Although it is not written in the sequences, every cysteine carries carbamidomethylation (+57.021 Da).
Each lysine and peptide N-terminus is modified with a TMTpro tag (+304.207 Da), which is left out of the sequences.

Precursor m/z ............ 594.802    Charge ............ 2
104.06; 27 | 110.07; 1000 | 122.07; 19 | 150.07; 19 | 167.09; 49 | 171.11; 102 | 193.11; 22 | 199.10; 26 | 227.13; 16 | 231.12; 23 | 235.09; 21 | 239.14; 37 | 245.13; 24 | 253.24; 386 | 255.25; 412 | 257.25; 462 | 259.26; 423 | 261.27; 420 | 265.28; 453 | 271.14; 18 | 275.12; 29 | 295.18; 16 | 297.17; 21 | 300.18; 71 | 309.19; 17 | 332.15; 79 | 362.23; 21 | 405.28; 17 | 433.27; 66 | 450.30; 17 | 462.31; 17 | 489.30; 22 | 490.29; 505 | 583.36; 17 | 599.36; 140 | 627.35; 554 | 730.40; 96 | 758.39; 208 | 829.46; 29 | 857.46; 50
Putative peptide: GAGHMVPTD - almost certain
PTMs: only the fixed ones
Formula: C44[13C]7H82N12[15N]2O16S
Explained intensity: 47%
Bonds covered: 6 of 8
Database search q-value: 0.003
Precursor neutral mass: 1187.589 Da
Peak identities: 110.07 = H immonium, 171.11 = int(PT-CO), 199.10 = int(PT), 235.09 = y2, 332.15 = y3, 405.28 = a2, 433.27 = b2, 490.29 = b3, 599.36 = a4, 627.35 = b4, 758.39 = b5, 829.46 = a6, 857.46 = b6

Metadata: Sample from Cricetulus griseus. Experimental condition: run type: fraction series; strain: CHO-K1 GS; material: cells; extract: tryptic peptides, high pH reversed-phase fraction; fraction: fraction 1. Proteolysis was carried out with trypsin. MS used: timsTOF Pro.